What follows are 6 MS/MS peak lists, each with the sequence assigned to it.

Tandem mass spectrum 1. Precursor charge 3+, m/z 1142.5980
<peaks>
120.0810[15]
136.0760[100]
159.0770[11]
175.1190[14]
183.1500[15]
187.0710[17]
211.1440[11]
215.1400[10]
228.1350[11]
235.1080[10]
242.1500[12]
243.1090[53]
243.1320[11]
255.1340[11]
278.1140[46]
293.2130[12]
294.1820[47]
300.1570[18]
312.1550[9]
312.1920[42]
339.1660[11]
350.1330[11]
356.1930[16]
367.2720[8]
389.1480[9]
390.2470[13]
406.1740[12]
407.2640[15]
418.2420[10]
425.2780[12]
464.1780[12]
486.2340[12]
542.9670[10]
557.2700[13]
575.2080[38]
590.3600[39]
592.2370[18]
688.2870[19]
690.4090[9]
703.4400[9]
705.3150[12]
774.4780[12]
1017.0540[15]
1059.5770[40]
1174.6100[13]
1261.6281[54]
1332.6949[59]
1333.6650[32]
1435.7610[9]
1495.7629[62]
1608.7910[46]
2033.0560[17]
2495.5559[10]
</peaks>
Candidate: DAYNQLLEGLFGAPLTILYASDNGNAISLSKR picked at isotope +1 99%
Matched intensity: 78%
Protein: Sulfite reductase [NADPH] subunit beta (cys-4, Q7S8U6)
Location: 785-816
Ions assigned: 175.1190 (y1+), 390.2470 (y3+), 590.3600 (y5+), 703.4400 (y6+), 774.4780 (y7+), 1059.5770 (y10+), 1174.6100 (y11+), 1261.6281 (y12+), 1332.6949 (y13+), 1495.7629 (y14+), 1017.0540 (y19++), 187.0710 (b2+), 350.1330 (b3+), 464.1780 (b4+), 592.2370 (b5+), 705.3150 (b6+), 575.2080 (b5-NH3+), 688.2870 (b6-NH3+), 159.0770 (a2+), 183.1500 (internal PL-CO), 211.1440 (internal PL), 215.1400 (internal LT), 235.1080 (internal AY), 242.1500 (internal QL), 243.1090 (internal NQ), 243.1320 (internal LE), 278.1140 (internal YN), 294.1820 (internal PLT-H2O), 300.1570 (internal LEG), 312.1920 (internal PLT), 356.1930 (internal NQL), 406.1740 (internal YNQ), 425.2780 (internal PLTI), 120.0810 (F immonium), 136.0760 (Y immonium)

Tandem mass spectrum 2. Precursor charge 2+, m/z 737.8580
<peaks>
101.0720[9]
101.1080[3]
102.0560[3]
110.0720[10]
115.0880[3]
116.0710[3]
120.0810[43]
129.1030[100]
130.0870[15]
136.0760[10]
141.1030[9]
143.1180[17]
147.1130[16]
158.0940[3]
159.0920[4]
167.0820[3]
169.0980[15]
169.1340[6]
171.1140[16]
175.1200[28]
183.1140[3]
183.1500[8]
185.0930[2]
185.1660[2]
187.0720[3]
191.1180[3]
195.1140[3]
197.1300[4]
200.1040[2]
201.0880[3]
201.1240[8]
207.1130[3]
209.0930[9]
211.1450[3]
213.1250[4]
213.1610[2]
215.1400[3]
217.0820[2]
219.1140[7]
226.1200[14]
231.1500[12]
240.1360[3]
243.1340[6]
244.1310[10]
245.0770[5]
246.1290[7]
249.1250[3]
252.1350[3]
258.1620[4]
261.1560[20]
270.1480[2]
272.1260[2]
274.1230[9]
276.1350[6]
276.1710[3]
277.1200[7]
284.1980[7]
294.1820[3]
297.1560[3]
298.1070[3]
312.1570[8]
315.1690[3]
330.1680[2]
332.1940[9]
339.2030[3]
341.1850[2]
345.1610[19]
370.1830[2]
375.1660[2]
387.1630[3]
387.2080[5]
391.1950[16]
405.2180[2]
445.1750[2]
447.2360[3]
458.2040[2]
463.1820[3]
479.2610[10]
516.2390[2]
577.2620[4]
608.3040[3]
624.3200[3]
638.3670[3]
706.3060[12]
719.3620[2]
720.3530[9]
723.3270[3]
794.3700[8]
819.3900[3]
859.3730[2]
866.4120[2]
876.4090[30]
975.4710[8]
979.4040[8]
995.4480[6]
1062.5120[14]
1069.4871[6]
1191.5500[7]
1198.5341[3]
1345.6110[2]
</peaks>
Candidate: KFEFQADEFANK picked at isotope +1 99%
Matched intensity: 40%
Protein: CAAX prenyl protease (NCU03637, Q7RVV7)
Location: 374-385
Ions assigned: 147.1130 (y1+), 261.1560 (y2+), 332.1940 (y3+), 479.2610 (y4+), 608.3040 (y5+), 723.3270 (y6+), 794.3700 (y7+), 1069.4871 (y9+), 1198.5341 (y10+), 1345.6110 (y11+), 276.1710 (b2+), 405.2180 (b3+), 866.4120 (b7+), 995.4480 (b8+), 129.1030 (y1-H2O+), 130.0870 (y1-NH3+), 244.1310 (y2-NH3+), 315.1690 (y3-NH3+), 706.3060 (y6-NH3+), 258.1620 (b2-H2O+), 387.2080 (b3-H2O+), 101.1080 (a1+), 463.1820 (internal ADEF), 101.0720 (Q immonium), 102.0560 (E immonium), 120.0810 (F immonium)

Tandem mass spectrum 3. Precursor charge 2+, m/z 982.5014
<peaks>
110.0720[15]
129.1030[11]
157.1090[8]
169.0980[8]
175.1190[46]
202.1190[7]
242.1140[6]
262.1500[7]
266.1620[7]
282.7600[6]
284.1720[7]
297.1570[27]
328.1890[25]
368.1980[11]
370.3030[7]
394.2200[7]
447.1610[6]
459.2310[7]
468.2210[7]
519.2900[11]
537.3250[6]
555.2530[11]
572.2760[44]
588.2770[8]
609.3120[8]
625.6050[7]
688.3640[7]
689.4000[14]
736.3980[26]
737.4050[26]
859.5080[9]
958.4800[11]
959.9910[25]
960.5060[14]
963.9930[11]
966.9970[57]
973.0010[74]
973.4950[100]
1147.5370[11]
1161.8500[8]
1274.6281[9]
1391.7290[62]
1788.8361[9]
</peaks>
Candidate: SPGSSRPGYNTAVGLTGVSR picked at isotope +1 90%
Matched intensity: 52%
Protein: R3H domain-containing protein (NCU05343, V5IP92)
Location: 23-42
Ions assigned: 175.1190 (y1+), 262.1500 (y2+), 519.2900 (y5+), 689.4000 (y7+), 859.5080 (y9+), 1391.7290 (y14+), 242.1140 (b3+), 572.2760 (b6+), 588.2770 (b12++), 1274.6281 (b13+), 157.1090 (y1-H2O+), 555.2530 (b6-NH3+), 973.0010 (parent-H2O++), 973.4950 (parent-NH3++)

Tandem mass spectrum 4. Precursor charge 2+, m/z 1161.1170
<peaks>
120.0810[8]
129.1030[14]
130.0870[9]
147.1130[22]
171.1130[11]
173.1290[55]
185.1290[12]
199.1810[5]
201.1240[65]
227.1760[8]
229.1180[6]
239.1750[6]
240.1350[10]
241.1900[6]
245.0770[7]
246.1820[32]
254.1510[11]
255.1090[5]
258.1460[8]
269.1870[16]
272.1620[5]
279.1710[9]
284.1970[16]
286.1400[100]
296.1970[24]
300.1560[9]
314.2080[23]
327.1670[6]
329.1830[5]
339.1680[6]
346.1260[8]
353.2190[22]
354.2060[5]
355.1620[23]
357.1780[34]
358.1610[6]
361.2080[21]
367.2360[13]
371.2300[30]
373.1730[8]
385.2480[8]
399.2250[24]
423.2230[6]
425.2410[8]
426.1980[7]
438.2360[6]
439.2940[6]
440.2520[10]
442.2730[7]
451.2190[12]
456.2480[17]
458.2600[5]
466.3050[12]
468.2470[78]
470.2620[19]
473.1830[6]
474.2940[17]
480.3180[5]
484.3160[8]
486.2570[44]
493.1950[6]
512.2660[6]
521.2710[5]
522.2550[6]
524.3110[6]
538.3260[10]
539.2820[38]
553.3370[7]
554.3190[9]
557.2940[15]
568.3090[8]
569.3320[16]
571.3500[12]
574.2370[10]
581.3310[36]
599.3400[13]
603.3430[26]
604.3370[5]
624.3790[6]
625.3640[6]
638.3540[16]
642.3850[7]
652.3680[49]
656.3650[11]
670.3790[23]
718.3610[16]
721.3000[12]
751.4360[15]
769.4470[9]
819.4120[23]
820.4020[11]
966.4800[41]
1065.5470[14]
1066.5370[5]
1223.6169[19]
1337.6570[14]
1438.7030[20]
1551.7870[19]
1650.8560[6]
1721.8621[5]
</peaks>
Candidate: SILGDIAVLTNGTVFTDELDVK picked at isotope +1 99%
Matched intensity: 69%
Protein: Heat shock protein 60 (hsp60, Q1K566)
Location: 310-331
Ions assigned: 147.1130 (y1+), 246.1820 (y2+), 361.2080 (y3+), 474.2940 (y4+), 718.3610 (y6+), 819.4120 (y7+), 966.4800 (y8+), 1065.5470 (y9+), 1223.6169 (y11+), 1337.6570 (y12+), 1438.7030 (y13+), 1551.7870 (y14+), 1650.8560 (y15+), 201.1240 (b2+), 314.2080 (b3+), 371.2300 (b4+), 486.2570 (b5+), 599.3400 (b6+), 670.3790 (b7+), 769.4470 (b8+), 129.1030 (y1-H2O+), 130.0870 (y1-NH3+), 296.1970 (b3-H2O+), 353.2190 (b4-H2O+), 468.2470 (b5-H2O+), 581.3310 (b6-H2O+), 652.3680 (b7-H2O+), 751.4360 (b8-H2O+), 173.1290 (a2+), 458.2600 (a5+), 571.3500 (a6+), 642.3850 (a7+), 171.1130 (internal LG), 185.1290 (internal IA), 199.1810 (internal IL-CO), 227.1760 (internal IL), 229.1180 (internal DI), 240.1350 (internal GTV-H2O), 245.0770 (internal DE), 258.1460 (internal GTV), 284.1970 (internal ILG), 286.1400 (internal LGD), 300.1560 (internal DIA), 329.1830 (internal LTN), 346.1260 (internal TDE), 357.1780 (internal GDIA), 358.1610 (internal DEL), 385.2480 (internal AVLT), 399.2250 (internal ILGD), 493.1950 (internal FTDE), 120.0810 (F immonium)

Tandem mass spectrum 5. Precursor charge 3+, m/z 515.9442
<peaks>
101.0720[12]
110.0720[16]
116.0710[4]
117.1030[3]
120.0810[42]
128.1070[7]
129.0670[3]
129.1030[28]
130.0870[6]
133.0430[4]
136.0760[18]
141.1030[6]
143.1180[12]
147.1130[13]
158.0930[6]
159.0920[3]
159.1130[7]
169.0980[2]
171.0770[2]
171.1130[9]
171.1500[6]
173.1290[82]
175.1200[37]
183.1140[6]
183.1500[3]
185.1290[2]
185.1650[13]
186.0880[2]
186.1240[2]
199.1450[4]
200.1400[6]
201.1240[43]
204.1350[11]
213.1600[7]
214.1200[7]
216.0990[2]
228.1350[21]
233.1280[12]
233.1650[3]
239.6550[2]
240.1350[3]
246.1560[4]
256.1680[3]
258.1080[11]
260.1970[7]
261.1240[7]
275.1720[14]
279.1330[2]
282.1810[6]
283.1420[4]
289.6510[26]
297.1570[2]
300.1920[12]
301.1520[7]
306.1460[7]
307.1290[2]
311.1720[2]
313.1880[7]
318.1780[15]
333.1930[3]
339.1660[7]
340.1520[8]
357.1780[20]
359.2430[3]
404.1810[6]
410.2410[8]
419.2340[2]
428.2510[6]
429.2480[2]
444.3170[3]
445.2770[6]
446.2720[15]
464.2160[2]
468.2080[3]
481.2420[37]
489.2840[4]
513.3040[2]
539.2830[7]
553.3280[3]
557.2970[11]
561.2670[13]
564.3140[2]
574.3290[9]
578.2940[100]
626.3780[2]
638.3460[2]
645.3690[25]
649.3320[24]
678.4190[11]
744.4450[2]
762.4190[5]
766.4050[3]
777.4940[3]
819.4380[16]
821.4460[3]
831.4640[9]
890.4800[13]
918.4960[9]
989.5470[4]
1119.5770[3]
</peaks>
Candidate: SIVQEVAGLAPYE(me)R 90%
Mass error: -5.9 ppm
Matched intensity: 66%
Protein: 60S ribosomal protein L36 (NCU03302, Q7SEP1)
Location: 44-57
Ions assigned: 175.1200 (y1+), 318.1780 (y2+), 481.2420 (y3+), 578.2940 (y4+), 289.6510 (y4++), 649.3320 (y5+), 762.4190 (y6+), 819.4380 (y7+), 890.4800 (y8+), 989.5470 (y9+), 201.1240 (b2+), 300.1920 (b3+), 428.2510 (b4+), 557.2970 (b5+), 158.0930 (y1-NH3+), 301.1520 (y2-NH3+), 464.2160 (y3-NH3+), 561.2670 (y4-NH3+), 183.1140 (b2-H2O+), 282.1810 (b3-H2O+), 410.2410 (b4-H2O+), 539.2830 (b5-H2O+), 638.3460 (b6-H2O+), 766.4050 (b8-H2O+), 173.1290 (a2+), 129.0670 (internal AG), 141.1030 (internal AP-CO), 143.1180 (internal VA-CO), 169.0980 (internal AP), 171.1130 (internal VA), 185.1290 (internal LA), 185.1650 (internal IV-CO), 200.1400 (internal VQ-CO), 213.1600 (internal IV), 228.1350 (internal VQ), 233.1280 (internal PY-CO), 258.1080 (internal QE), 261.1240 (internal PY), 279.1330 (internal YE(me)-CO), 307.1290 (internal YE(me)), 313.1880 (internal AGLA), 339.1660 (internal VQE-H2O), 357.1780 (internal VQE), 404.1810 (internal PYE(me)), 101.0720 (Q immonium), 136.0760 (Y immonium)

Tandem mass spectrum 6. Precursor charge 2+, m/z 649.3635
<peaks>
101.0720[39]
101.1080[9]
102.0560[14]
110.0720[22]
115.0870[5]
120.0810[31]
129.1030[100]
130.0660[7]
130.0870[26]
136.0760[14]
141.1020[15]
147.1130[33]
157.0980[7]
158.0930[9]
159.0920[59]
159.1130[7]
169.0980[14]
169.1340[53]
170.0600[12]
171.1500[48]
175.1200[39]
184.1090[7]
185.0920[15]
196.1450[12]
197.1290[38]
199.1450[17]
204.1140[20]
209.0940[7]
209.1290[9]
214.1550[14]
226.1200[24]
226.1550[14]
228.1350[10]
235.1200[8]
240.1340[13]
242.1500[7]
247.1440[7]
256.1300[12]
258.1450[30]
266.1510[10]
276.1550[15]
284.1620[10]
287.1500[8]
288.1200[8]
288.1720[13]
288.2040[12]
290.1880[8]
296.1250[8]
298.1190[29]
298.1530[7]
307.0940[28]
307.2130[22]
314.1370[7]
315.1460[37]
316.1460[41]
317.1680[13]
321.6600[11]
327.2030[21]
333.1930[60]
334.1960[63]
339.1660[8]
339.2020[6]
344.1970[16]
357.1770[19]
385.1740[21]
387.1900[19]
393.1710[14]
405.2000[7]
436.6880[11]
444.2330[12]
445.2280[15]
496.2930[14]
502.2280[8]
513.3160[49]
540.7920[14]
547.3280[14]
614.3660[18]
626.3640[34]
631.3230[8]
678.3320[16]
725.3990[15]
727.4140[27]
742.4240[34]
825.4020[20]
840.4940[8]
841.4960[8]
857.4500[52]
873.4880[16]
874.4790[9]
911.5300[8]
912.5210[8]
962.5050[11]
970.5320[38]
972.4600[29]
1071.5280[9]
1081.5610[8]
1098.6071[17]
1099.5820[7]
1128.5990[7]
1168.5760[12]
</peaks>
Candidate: VVQLDQTPQLR picked at isotope +1 98%
Matched intensity: 23%
Protein: Uridine kinase (NCU05224, Q7S8I3)
Location: 274-284
Ions assigned: 175.1200 (y1+), 288.2040 (y2+), 513.3160 (y4+), 614.3660 (y5+), 742.4240 (y6+), 857.4500 (y7+), 970.5320 (y8+), 199.1450 (b2+), 327.2030 (b3+), 158.0930 (y1-NH3+), 496.2930 (y4-NH3+), 725.3990 (y6-NH3+), 1081.5610 (y9-NH3+), 540.7920 (y9-H2O++), 171.1500 (a2+), 339.2020 (internal PQL), 357.1770 (internal QLD), 101.0720 (Q immonium)

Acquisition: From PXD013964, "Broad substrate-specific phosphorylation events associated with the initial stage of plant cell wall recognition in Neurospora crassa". The analysed material came from Neurospora crassa. The sample: strain: FGSC 2489; genotype: wild type; medium: Vogel's salts, pre-grown on 2% sucrose; treatment: cellobiose; dose: 0.5%; time: 2 minute. The peptides result from digestion with trypsin. Measured on Q Exactive.